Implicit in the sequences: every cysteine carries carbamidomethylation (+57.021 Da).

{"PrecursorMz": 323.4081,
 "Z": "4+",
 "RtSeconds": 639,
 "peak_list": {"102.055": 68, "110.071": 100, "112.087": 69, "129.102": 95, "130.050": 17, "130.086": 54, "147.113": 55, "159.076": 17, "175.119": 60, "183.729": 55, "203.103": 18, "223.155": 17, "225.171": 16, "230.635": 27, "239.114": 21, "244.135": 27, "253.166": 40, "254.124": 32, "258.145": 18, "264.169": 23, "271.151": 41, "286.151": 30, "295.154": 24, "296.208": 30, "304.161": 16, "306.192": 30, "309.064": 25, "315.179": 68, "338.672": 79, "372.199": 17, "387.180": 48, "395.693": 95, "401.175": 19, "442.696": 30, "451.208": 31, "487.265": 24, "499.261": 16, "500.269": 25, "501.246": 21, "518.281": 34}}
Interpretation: NRTENSERER
Certainty: very high
Next best: -
Chemical formula: C48H83N21O21
Explained intensity: 43%
Cleavages seen: 8 of 9
Source protein: Ras GTPase-activating-like protein IQGAP1 (IQGAP1, P46940)
Location: 275-284
Organism: Homo sapiens
Neutral mass: 1289.603 Da
Order not shown by the fragments: N1-R2
Assigned peaks:
175.119 → y1
304.161 → y2
230.635 → y3++
295.154 → y4++
338.672 → y5++
395.693 → y6++
271.151 → b2
372.199 → b3
501.246 → b4
286.151 → y2-H2O
387.180 → y6-NH3++
451.208 → y7-H2O++
254.124 → b2-NH3
102.055 → immonium E
112.087 → immonium R-NH3

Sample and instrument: Biological source: Homo sapiens. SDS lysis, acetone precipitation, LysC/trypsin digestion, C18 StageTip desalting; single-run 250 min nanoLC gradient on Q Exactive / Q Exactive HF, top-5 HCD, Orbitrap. Sample conditions: material: high-grade serous ovarian tumour tissue; clinical group: high-grade serous ovarian cancer. Protease: trypsin. Fragmented using HCD.